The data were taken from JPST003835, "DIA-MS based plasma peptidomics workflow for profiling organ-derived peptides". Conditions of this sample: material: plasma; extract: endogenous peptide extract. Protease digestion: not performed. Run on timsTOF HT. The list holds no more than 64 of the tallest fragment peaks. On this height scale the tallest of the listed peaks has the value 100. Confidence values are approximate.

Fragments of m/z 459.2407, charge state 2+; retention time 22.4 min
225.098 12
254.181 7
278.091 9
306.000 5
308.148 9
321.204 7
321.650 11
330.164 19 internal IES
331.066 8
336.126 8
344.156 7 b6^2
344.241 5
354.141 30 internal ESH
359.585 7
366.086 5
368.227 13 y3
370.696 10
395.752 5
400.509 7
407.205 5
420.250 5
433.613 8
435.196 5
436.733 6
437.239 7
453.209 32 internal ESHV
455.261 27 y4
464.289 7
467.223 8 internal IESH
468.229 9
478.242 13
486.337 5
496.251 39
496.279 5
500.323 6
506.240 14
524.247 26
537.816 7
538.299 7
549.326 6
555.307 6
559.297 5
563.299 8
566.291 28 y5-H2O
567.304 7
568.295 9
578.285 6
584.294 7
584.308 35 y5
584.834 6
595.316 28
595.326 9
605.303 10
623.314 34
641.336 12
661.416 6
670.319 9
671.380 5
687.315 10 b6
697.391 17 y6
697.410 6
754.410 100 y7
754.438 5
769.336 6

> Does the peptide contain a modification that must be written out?
No reportable modification.

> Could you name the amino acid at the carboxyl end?
Leucine or isoleucine, written L/I.

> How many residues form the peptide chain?
8 residues.

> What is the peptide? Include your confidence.
YGIESHVL (very strong, 99%)

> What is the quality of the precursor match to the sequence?
Calculated m/z 459.2400 implies an error of +1.5 ppm.